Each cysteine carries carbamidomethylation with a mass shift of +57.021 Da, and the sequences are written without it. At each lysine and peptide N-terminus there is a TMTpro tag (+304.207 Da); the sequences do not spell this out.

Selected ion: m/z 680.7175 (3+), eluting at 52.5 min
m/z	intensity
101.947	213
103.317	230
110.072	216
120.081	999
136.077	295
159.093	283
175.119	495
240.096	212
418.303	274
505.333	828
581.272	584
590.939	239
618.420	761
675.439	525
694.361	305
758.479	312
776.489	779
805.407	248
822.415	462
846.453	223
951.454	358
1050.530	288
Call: SILGTLTVEQIYQDR (99%)
Monoisotopic mass: 2039.1224 Da
Error: +4.1 ppm
Intensity explained: 66%
Backbone bonds with an ion: 10 of 14
Source protein: Flotillin-2 (Flot2, Q60634)
Location: 113-127
Fragment annotation: y1+ at 175.119; y4+ at 581.272; y5+ at 694.361; y6+ at 822.415; y7+ at 951.454; y8+ at 1050.530; b2+ at 505.333; b3+ at 618.420; b4+ at 675.439; b5+ at 776.489; b5-H2O+ at 758.479; Imm-Y at 136.077

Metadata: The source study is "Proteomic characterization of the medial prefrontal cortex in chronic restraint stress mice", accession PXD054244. The sample under study is from Mus musculus. The peptides come from proteins digested with trypsin. Instrument: Orbitrap Fusion Lumos.